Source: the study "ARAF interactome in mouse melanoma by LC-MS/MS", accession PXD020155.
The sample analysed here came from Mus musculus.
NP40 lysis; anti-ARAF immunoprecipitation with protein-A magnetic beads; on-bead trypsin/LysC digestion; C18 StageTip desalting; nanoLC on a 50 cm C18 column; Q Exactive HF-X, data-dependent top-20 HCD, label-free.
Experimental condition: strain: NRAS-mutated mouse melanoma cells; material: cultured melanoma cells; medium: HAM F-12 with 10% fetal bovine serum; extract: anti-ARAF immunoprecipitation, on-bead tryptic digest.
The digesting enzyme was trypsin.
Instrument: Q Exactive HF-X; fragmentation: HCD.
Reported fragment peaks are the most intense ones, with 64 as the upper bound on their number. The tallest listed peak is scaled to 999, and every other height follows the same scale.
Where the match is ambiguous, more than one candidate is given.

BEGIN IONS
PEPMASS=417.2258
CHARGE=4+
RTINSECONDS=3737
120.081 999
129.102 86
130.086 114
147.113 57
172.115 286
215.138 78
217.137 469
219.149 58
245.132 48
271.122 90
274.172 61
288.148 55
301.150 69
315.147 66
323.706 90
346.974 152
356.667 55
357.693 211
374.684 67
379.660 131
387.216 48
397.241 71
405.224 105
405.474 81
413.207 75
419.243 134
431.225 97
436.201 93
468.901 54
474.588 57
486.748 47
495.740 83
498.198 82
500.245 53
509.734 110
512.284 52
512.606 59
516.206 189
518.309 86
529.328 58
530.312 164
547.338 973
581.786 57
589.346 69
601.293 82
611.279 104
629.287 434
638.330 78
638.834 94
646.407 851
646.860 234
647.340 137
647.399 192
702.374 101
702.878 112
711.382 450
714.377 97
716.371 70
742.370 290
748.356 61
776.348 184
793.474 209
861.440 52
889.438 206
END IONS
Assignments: [(147.113, "y1"), (547.338, "y4"), (274.172, "y4++"), (646.407, "y5"), (323.706, "y5++"), (793.474, "y6"), (397.241, "y6++"), (589.346, "y9++"), (646.860, "y10++"), (711.382, "y11++"), (474.588, "y11+++"), (512.284, "y12+++"), (245.132, "b2"), (129.102, "y1-H2O"), (130.086, "y1-NH3"), (529.328, "y4-H2O"), (530.312, "y4-NH3"), (702.374, "y11-H2O++"), (217.137, "a2"), (288.148, "internal MR"), (387.216, "internal VMR"), (500.245, "internal DRDL"), (516.206, "internal EDRD"), (120.081, "immonium F"), (702.878, "y11-H2O++ M+1")]
Leading candidate: MLEDRDLFVMRLK
Probability: 99%
Modifications: none | Error: -0.1 ppm | Share of listed intensity explained: 56% | Organism: Mus musculus | Residues whose order the peaks leave open: R5-L7, M10-L12